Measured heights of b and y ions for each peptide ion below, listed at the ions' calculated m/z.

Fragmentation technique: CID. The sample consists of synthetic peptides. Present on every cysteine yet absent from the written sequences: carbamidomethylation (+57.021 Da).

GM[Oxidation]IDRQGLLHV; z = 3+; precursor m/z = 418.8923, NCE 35
118.086 (1) <y1>
128.076 (1) <y2++>
184.618 (1) <y3++>
205.064 (98) <b2>
241.160 (3) <y4++>
255.145 (11) <y2>
269.671 (2) <y5++>
295.142 (14) <b5++>
318.148 (31) <b3>
333.700 (3) <y6++>
359.171 (28) <b6++>
368.229 (40) <y3>
387.682 (11) <b7++>
411.751 (15) <y7++>
433.175 (4) <b4>
444.224 (20) <b8++>
469.264 (323) <y8++>
481.313 (18) <y4>
500.766 (4) <b9++>
525.806 (999) <y9++>
538.335 (50) <y5>
569.295 (38) <b10++>
589.276 (8) <b5>
599.324 (3) <y10++>
666.393 (5) <y6>
717.335 (1) <b6>
774.356 (2) <b7>
822.494 (1) <y7>
887.440 (1) <b8>
937.521 (1) <y8>
1000.524 (1) <b9>

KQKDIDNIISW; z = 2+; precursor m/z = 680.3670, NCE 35
205.097 (129) <y1>
257.161 (32) <b2>
292.129 (563) <y2>
307.187 (6) <b5++>
385.256 (48) <b3>
405.213 (96) <y3>
478.264 (175) <b8++>
500.283 (75) <b4>
518.297 (27) <y4>
534.806 (457) <b9++>
552.290 (33) <y9++>
578.322 (639) <b10++>
613.367 (165) <b5>
616.320 (48) <y10++>
632.340 (86) <y5>
728.394 (245) <b6>
747.367 (16) <y6>
842.437 (94) <b7>
860.451 (47) <y7>
955.521 (452) <b8>
975.478 (15) <y8>
1068.605 (999) <b9>
1103.573 (54) <y9>
1155.637 (149) <b10>
1231.632 (50) <y10>

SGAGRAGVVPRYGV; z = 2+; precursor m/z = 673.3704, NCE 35
216.098 (12) <b3>
273.119 (15) <b4>
279.143 (2) <b7++>
338.171 (21) <y3>
378.212 (11) <b9++>
395.235 (22) <y7++>
426.738 (12) <b10++>
429.220 (174) <b5>
459.264 (22) <y9++>
494.272 (29) <y4>
500.258 (29) <b6>
504.789 (487) <b11++>
537.314 (28) <y10++>
557.279 (118) <b7>
565.825 (47) <y11++>
586.320 (65) <b12++>
591.325 (503) <y5>
601.344 (67) <y12++>
614.831 (83) <b13++>
656.347 (180) <b8>
690.393 (291) <y6>
755.416 (999) <b9>
789.462 (81) <y7>
846.483 (426) <y8>
852.469 (17) <b10>
917.520 (535) <y9>
1008.570 (3) <b11>
1073.621 (1) <y10>
1130.643 (1) <y11>
1171.633 (2) <b12>
1228.655 (2) <b13>

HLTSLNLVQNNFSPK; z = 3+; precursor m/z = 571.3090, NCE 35
220.119 (1) <b4++>
244.166 (122) <y2>
251.150 (2) <b2>
276.661 (7) <b5++>
296.658 (1) <y5++>
331.198 (238) <y3>
333.682 (23) <b6++>
352.198 (7) <b3>
353.680 (10) <y6++>
390.224 (546) <b7++>
417.709 (262) <y7++>
439.230 (7) <b4>
439.758 (914) <b8++>
467.243 (163) <y8++>
478.266 (76) <y4>
503.788 (69) <b9++>
523.785 (65) <y9++>
552.314 (41) <b5>
560.809 (61) <b10++>
580.807 (8) <y10++>
592.309 (62) <y5>
617.831 (138) <b11++>
637.349 (3) <y11++>
666.357 (333) <b6>
691.365 (594) <b12++>
706.352 (259) <y6>
731.388 (2) <y13++>
734.881 (270) <b13++>
779.441 (553) <b7>
783.407 (10) <b14++>
834.410 (999) <y7>
878.509 (160) <b8>
933.479 (107) <y8>
1006.568 (12) <b9>
1046.563 (9) <y9>
1120.611 (2) <b10>
1234.654 (1) <b11>

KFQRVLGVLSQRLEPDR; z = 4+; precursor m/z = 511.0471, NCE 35
175.119 (137) <y1>
194.103 (2) <y3++>
258.166 (9) <b6+++>
262.480 (5) <y6+++>
276.171 (12) <b2>
277.173 (5) <b7+++>
280.669 (10) <b4++>
290.146 (3) <y2>
310.196 (2) <b8+++>
315.166 (6) <y5++>
330.203 (18) <b5++>
334.177 (6) <y8+++>
371.872 (19) <y9+++>
387.199 (196) <y3>
393.217 (17) <y6++>
404.229 (9) <b3>
404.895 (15) <y10+++>
415.256 (22) <b7++>
419.587 (7) <b11+++>
423.902 (14) <y11+++>
457.246 (50) <y7++>
461.597 (40) <y12+++>
464.790 (56) <b8++>
471.621 (29) <b12+++>
500.762 (163) <y8++>
516.241 (17) <y4>
521.332 (32) <b9++>
546.653 (162) <y14+++>
552.330 (145) <b14+++>
557.304 (177) <y9++>
560.330 (7) <b4>
564.848 (20) <b10++>
584.681 (23) <b15+++>
589.339 (999) <y15+++>
606.838 (68) <y10++>
628.877 (24) <b11++>
629.325 (64) <y5>
635.349 (271) <y11++>
638.362 (32) <y16+++>
659.399 (26) <b5>
691.891 (149) <y12++>
706.928 (19) <b12++>
741.425 (48) <y13++>
772.483 (8) <b6>
785.426 (5) <y6>
819.476 (76) <y14++>
827.991 (61) <b14++>
876.518 (3) <b15++>
883.505 (14) <y15++>
913.485 (10) <y7>
928.573 (12) <b8>
1000.517 (1) <y8>
1041.657 (2) <b9>
1113.601 (1) <y9>
1128.689 (1) <b10>
1212.670 (1) <y10>

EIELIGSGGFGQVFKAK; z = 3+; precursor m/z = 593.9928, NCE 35
218.150 (39) <y2>
243.134 (44) <b2>
247.160 (7) <y4++>
346.245 (44) <y3>
372.177 (17) <b3>
389.235 (16) <y7++>
462.769 (56) <y8++>
485.261 (37) <b4>
491.279 (95) <y9++>
493.313 (80) <y4>
519.790 (201) <y10++>
563.306 (201) <y11++>
591.817 (2) <y12++>
598.345 (5) <b5>
648.359 (999) <y13++>
655.366 (16) <b6>
704.901 (270) <y14++>
720.440 (26) <y6>
769.422 (366) <y15++>
777.462 (332) <y7>
781.914 (20) <b15++>
817.433 (10) <b16++>
856.441 (6) <b9>
924.530 (32) <y8>
981.552 (12) <y9>
1003.509 (7) <b10>
1038.573 (19) <y10>
1182.627 (1) <y12>

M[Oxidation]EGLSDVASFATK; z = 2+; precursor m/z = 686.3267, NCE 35
248.160 (35) <y2>
277.085 (214) <b2>
312.671 (2) <y6++>
319.198 (68) <y3>
334.107 (266) <b3>
362.205 (2) <y7++>
419.719 (157) <y8++>
447.191 (199) <b4>
466.266 (108) <y4>
534.223 (62) <b5>
548.288 (8) <y11++>
553.298 (249) <y5>
612.809 (6) <y12++>
624.335 (382) <y6>
649.250 (78) <b6>
723.404 (169) <y7>
748.318 (90) <b7>
819.355 (75) <b8>
838.430 (307) <y8>
906.387 (35) <b9>
925.463 (999) <y9>
1038.547 (149) <y10>
1053.456 (31) <b10>
1095.568 (460) <y11>
1124.493 (38) <b11>
1224.611 (29) <y12>
1225.541 (42) <b12>

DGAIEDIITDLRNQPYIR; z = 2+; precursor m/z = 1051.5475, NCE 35
357.177 (14) <b4>
451.266 (8) <y3>
486.219 (28) <b5>
548.319 (112) <y4>
587.820 (9) <y9++>
601.246 (59) <b6>
638.344 (23) <y10++>
676.378 (31) <y5>
694.886 (31) <y11++>
714.330 (109) <b7>
751.428 (999) <y12++>
777.892 (4) <b14++>
790.421 (133) <y6>
808.941 (226) <y13++>
826.418 (6) <b15++>
827.415 (73) <b8>
873.463 (22) <y14++>
907.950 (56) <b16++>
928.462 (47) <b9>
946.522 (21) <y7>
965.523 (65) <y16++>
1043.489 (89) <b10>
1059.606 (430) <y8>
1156.573 (18) <b11>
1174.633 (26) <y9>
1275.680 (21) <y10>
1312.674 (50) <b12>
1388.765 (10) <y11>
1426.717 (27) <b13>
1554.776 (71) <b14>
1616.875 (3) <y13>
1651.829 (1) <b15>
1745.918 (1) <y14>
1814.892 (10) <b16>
1859.002 (3) <y15>
1927.976 (59) <b17>
1930.039 (1) <y16>

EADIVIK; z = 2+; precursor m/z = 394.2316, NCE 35
147.113 (152) <y1>
201.087 (12) <b2>
236.678 (1) <y4++>
260.197 (414) <y2>
294.192 (2) <y5++>
316.114 (1) <b3>
359.265 (999) <y3>
429.198 (1) <b4>
472.349 (26) <y4>
528.266 (2) <b5>
587.376 (36) <y5>
641.350 (4) <b6>
658.413 (3) <y6>

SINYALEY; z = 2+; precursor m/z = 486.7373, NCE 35
182.081 (484) <y1>
201.123 (14) <b2>
311.124 (303) <y2>
315.166 (59) <b3>
424.208 (5) <y3>
478.230 (103) <b4>
495.245 (4) <y4>
549.267 (3) <b5>
658.308 (50) <y5>
662.351 (999) <b6>
772.351 (56) <y6>
791.393 (284) <b7>

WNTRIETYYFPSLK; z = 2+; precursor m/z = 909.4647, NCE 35
260.197 (6) <y2>
301.130 (7) <b2>
347.229 (46) <y3>
402.177 (12) <b3>
444.282 (416) <y4>
451.230 (5) <b7++>
558.278 (54) <b4>
574.287 (21) <y9++>
591.350 (196) <y5>
614.293 (44) <b9++>
671.362 (39) <b5>
687.828 (35) <b10++>
708.880 (10) <y11++>
736.354 (56) <b11++>
754.413 (126) <y6>
759.404 (46) <y12++>
800.405 (160) <b6>
816.425 (19) <y13++>
836.412 (59) <b13++>
917.477 (21) <y7>
1018.524 (105) <y8>
1064.516 (155) <b8>
1147.567 (50) <y9>
1227.579 (434) <b9>
1260.651 (71) <y10>
1374.648 (999) <b10>
1416.752 (8) <y11>
1471.700 (9) <b11>
1517.800 (13) <y12>
1558.733 (61) <b12>
1631.843 (2) <y13>
1671.817 (112) <b13>

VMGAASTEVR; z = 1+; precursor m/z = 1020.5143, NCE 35
288.138 (16) <b3>
359.175 (47) <b4>
403.230 (105) <y3>
430.212 (173) <b5>
504.278 (266) <y4>
517.244 (109) <b6>
591.310 (326) <y5>
618.292 (88) <b7>
662.347 (316) <y6>
733.384 (273) <y7>
747.334 (498) <b8>
790.405 (999) <y8>
846.403 (261) <b9>
921.446 (213) <y9>